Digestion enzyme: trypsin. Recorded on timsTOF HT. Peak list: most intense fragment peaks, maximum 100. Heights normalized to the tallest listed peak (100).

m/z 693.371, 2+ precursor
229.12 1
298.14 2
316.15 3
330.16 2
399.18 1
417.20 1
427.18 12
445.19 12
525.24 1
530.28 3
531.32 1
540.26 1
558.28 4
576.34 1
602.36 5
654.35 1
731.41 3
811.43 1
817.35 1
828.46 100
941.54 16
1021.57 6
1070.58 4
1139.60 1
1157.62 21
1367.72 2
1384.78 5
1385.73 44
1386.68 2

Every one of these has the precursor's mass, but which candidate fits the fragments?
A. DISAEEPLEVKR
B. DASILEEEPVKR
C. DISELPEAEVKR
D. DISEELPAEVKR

Answer: C
For the b and y ions, the match counts are 5 for A, 0 for B, 11 for C and 8 for D.

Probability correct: 99%
Fragment annotation: 229.12 [b_2] | 298.14 [b_3-H2O] | 316.15 [b_3] | 417.20 [a_4] | 427.18 [b_4-H2O] | 445.19 [b_4] | 530.28 [a_5] | 531.32 [y_4] | 540.26 [b_5-H2O] | 558.28 [b_5] | 602.36 [y_5] | 654.35 [internal-PEAEVK] | 731.41 [y_6] | 811.43 [y_7-NH3] | 828.46 [y_7] | 941.54 [y_8] | 1070.58 [y_9] | 1139.60 [y_10-H2O] | 1157.62 [y_10] | 1385.73 [precursor]